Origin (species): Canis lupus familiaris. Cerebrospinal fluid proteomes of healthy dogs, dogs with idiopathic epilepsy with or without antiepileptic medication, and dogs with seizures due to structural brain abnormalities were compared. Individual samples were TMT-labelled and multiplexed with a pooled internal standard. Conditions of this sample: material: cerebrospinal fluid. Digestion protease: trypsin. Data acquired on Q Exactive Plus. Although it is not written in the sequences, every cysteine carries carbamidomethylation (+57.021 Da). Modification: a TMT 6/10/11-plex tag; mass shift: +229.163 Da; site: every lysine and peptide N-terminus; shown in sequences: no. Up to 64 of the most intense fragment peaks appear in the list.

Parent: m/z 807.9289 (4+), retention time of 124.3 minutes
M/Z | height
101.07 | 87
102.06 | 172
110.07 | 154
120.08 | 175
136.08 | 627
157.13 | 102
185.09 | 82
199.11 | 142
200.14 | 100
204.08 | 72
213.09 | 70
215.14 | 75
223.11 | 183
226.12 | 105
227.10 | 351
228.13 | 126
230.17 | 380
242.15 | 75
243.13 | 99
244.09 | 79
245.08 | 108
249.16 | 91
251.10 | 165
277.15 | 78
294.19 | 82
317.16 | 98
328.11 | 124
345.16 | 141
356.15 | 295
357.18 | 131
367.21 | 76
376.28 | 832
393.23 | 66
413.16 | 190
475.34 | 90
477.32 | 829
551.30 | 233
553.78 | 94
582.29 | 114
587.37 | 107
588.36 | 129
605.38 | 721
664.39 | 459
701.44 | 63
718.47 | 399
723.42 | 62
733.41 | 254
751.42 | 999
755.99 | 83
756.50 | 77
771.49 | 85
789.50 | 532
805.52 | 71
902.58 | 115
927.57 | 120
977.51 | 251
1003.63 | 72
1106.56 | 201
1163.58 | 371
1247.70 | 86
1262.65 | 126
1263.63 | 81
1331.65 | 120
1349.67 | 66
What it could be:
1) YGTISPEEGVSYLENLDETIALQTK, 99%
Formula: C138[13C]8H232N30[15N]2O49
Precursor mass error: +0.3 ppm
Explained intensity: 83%
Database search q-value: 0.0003
Measured neutral mass: 3227.686 Da
Residues whose order the peaks leave open: G2-T3, P6-E7, Y12-L16, D17-E18, T19-I20
Explained peaks: 751.42 b5+, 376.28 y1+, 477.32 y2+, 605.38 y3+, 136.08 imm. Y, 789.50 y5+, 664.39 b4+, 718.47 y4+, 230.17 cleaved tag, 1163.58 b9+, 227.10 int. PE, 356.15 int. PEE, 733.41 b5-H2O+, 977.51 b7+, 551.30 b3+, 1106.56 b8+, 413.16 int. PEEG, 223.11 int. SY-CO, 102.06 imm. E, 251.10 int. SY, 199.11 int. PE-CO, 588.36 y3-NH3+, 1262.65 b10+, 228.13 int. NL, 245.08 int. DE, 587.37 y3-H2O+, 200.14 int. NL-CO, 243.13 int. LE, 249.16 int. YL-CO, 101.07 imm. Q, 1247.70 y9+, 771.49 y5-H2O+, 294.19 y3-H2O++, 185.09 int. SP, 244.09 int. EN, 277.15 int. YL, 215.14 int. TI, 242.15 int. LQ, 1003.63 y7+, 1349.67 b11+, 393.23 b1+, 701.44 y4-NH3+, 723.42 a5+